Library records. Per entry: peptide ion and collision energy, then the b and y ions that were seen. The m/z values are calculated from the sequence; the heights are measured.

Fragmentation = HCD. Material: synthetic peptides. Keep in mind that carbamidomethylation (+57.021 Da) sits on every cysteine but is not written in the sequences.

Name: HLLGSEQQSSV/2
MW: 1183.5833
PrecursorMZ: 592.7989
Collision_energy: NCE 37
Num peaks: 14
118.086 27 y1
205.118 59 y2
251.150 100 b2
292.150 9 y3
319.169 9 b6^2
364.234 31 b3
383.198 4 b7^2
421.256 30 b4
447.227 4 b8^2
508.288 46 b5
637.330 83 b6
765.389 56 b7
893.448 13 b8
980.480 4 b9

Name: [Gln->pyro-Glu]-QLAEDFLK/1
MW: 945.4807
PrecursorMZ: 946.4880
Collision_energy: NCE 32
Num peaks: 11
147.113 10 y1
260.197 18 y2
296.160 11 b3
407.265 37 y3
425.203 15 b4
522.292 21 y4
540.230 100 b5
651.335 6 y5
687.298 31 b6
722.372 6 y6
800.383 5 b7

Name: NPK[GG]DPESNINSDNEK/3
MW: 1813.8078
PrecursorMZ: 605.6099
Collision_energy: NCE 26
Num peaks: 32
147.113 2 y1
212.103 2 b2
276.155 1 y2
353.654 4 y6^2
390.198 3 y3
398.185 5 b6^2
410.196 5 y7^2
441.701 5 b7^2
454.241 5 b3
467.217 4 y8^2
498.723 11 b8^2
505.225 5 y4
510.733 4 y9^2
555.265 9 b9^2
569.268 9 b4
575.255 1 y10^2
592.257 28 y5
612.286 3 b10^2
623.781 10 y11^2
681.294 6 y12^2
706.300 100 y6
770.337 1 b13^2
795.363 8 b6
802.363 7 y13^2
819.384 20 y7
834.858 2 b14^2
850.890 5 y14^2
882.395 9 b7
933.427 9 y8
996.438 16 b8
1020.459 9 y9
1109.522 2 b9

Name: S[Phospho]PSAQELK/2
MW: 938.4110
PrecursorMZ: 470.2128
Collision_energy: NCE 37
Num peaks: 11
147.113 100 y1
260.197 77 y2
265.058 6 b2
338.187 15 y6^2
386.714 17 y7^2
389.239 24 y3
517.298 19 y4
551.186 6 b5
588.335 33 y5
675.367 13 y6
680.229 5 b6

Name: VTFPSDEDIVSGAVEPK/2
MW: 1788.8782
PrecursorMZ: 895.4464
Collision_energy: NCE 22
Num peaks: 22
201.123 3 b2
244.166 9 y2
348.192 1 b3
373.208 5 y3
472.277 1 y4
600.335 4 y6
647.304 1 b6
687.367 8 y7
721.854 100 y14^2
786.436 6 y8
795.388 67 y15^2
845.912 3 y16^2
899.520 3 y9
1004.457 3 b9
1014.547 4 y10
1103.526 1 b10
1143.589 3 y11
1258.616 1 y12
1345.648 3 y13
1442.701 20 y14
1546.727 1 b15
1589.769 1 y15

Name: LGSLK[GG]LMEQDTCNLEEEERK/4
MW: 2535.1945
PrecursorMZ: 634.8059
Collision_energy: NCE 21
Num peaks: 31
147.113 3 y1
171.113 24 b2
258.145 10 b3
363.729 3 b6^2
371.229 5 b4
429.249 12 b7^2
493.771 17 b8^2
517.563 9 y12^3
557.800 9 b9^2
560.577 18 y13^3
603.775 11 y9^2
604.258 24 y14^3
613.367 21 b5
615.313 9 b10^2
641.952 18 y15^3
654.298 30 y10^2
690.342 5 y5
711.812 79 y11^2
722.665 38 y16^3
726.451 31 b6
760.360 20 y17^3
775.841 77 y12^2
789.370 68 y18^3
797.370 4 b19^3
808.377 83 y19^3
819.384 5 y6
840.362 100 y13^2
857.491 16 b7
905.883 29 y14^2
962.425 15 y15^2
986.534 8 b8

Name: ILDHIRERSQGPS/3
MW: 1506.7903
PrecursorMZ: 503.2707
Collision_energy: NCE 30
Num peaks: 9
203.103 2 y2
227.175 5 b2
260.124 1 y3
458.733 2 y8^2
515.275 3 y9^2
583.805 30 y10^2
641.318 90 y11^2
653.355 11 b11^2
697.860 100 y12^2

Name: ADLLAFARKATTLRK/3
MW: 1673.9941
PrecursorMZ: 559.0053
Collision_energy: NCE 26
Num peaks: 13
187.071 7 b2
300.155 29 b3
413.239 7 b4
484.277 4 b5
522.835 7 y9^2
529.311 7 b10^2
596.370 32 y10^2
618.393 4 y5
631.888 100 y11^2
688.430 54 y12^2
689.430 7 y6
744.972 18 y13^2
802.486 7 y14^2

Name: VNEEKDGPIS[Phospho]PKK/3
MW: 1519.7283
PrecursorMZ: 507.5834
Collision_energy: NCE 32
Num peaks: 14
147.113 43 y1
214.119 55 b2
275.208 12 y2
343.161 10 b3
372.261 63 y3
525.273 16 y9^2
539.259 19 y4
589.794 21 y10^2
711.337 100 y12^2
749.396 12 y6
772.347 9 b7
806.417 37 y7
921.444 27 y8
1049.539 9 y9

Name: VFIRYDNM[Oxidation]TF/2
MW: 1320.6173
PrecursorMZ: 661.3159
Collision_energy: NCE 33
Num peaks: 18
166.086 47 y1
247.144 35 b2
267.134 40 y2
360.228 2 b3
397.713 2 b6^2
414.169 2 y3
454.735 11 b7^2
516.329 19 b4
528.253 14 b8^2
578.776 1 b9^2
679.393 6 b5
794.420 54 b6
908.462 100 b7
962.404 5 y7
1055.498 23 b8
1075.488 15 y8
1156.546 4 b9
1222.556 3 y9

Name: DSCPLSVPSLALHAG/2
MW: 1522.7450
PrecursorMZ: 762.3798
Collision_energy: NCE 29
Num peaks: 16
203.066 2 b2
284.135 18 y3
363.097 19 b3
460.150 7 b4
468.257 7 y5
573.234 6 b5
581.341 28 y6
660.266 4 b6
661.350 11 y13^2
668.373 4 y7
759.334 4 b7
765.425 100 y8
864.494 16 y9
951.526 25 y10
1064.610 5 y11
1161.663 42 y12

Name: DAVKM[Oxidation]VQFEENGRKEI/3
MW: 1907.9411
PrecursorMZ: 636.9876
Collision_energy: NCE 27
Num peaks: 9
187.071 50 b2
423.227 25 y7^2
561.270 50 b5
660.339 25 b6
748.364 75 y12^2
788.397 50 b7
812.412 100 y13^2
845.448 50 y7
861.946 50 y14^2

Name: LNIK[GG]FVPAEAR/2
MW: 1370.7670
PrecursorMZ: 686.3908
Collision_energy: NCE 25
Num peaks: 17
175.119 4 y1
228.134 32 b2
246.156 13 y2
341.218 10 b3
446.236 3 y4
516.285 18 y8^2
543.289 100 y5
572.827 83 y9^2
583.356 25 b4
629.849 29 y10^2
642.357 41 y6
730.425 18 b5
789.425 93 y7
829.493 50 b6
1031.563 44 y8
1126.625 7 b9
1144.647 8 y9

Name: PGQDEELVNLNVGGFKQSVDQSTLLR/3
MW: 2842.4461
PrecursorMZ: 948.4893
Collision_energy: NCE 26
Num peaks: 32
155.081 15 b2
175.119 15 y1
283.140 54 b3
398.167 77 b4
527.210 31 b5
589.367 8 y5
637.857 15 y11^2
656.252 31 b6
717.425 46 y6
739.902 8 y13^2
768.412 38 y14^2
769.336 38 b7
817.947 23 y15^2
832.452 31 y7
868.405 46 b8
874.968 38 y16^2
913.458 8 b17^2
931.521 46 y8
982.448 15 b9
988.532 100 y18^2
1018.553 46 y9
1038.066 77 y19^2
1064.021 15 b20^2
1094.608 46 y20^2
1146.611 38 y10
1159.129 46 y21^2
1209.575 8 b11
1223.651 38 y22^2
1274.706 15 y11
1281.164 38 y23^2
1373.704 23 y25^2
1535.818 23 y14